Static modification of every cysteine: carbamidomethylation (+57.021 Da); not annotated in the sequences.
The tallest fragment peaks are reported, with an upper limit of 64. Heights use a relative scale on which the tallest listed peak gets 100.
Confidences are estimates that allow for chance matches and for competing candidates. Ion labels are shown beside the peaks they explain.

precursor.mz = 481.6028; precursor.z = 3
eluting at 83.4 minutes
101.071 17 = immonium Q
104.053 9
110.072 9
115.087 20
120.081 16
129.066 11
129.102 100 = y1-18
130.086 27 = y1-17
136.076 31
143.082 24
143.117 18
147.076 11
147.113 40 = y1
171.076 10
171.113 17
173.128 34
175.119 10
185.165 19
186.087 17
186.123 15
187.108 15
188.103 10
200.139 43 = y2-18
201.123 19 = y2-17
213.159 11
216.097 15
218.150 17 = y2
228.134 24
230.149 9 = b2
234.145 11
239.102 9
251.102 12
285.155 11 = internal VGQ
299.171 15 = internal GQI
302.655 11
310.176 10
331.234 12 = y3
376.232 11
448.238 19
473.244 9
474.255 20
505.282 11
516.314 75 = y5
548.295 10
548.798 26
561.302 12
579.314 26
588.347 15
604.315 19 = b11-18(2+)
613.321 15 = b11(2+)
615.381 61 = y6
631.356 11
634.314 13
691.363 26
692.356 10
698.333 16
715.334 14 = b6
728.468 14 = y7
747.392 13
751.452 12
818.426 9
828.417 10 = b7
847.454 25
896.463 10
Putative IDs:
1. TKNQDQLVGQIAK	0.99
PTMs: none; Chemical formula: C61H107N19O21; Calculated mass: 1441.7889 Da; Error: -1.6 ppm; Intensity explained: 42%; Backbone bonds with an ion: 7 of 12; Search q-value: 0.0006; Measured neutral mass: 1441.787 Da; Peptide ends: one end was not made by the enzyme; Order taken from the database: T1-K2, N3-Q6, G9-Q10

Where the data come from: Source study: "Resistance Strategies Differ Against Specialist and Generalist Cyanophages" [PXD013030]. Experimental condition: organism: Synechococcus; treatment: cyanophage infection. Digested with trypsin. The mass spectrometer used was Q Exactive, with HCD as the fragmentation method.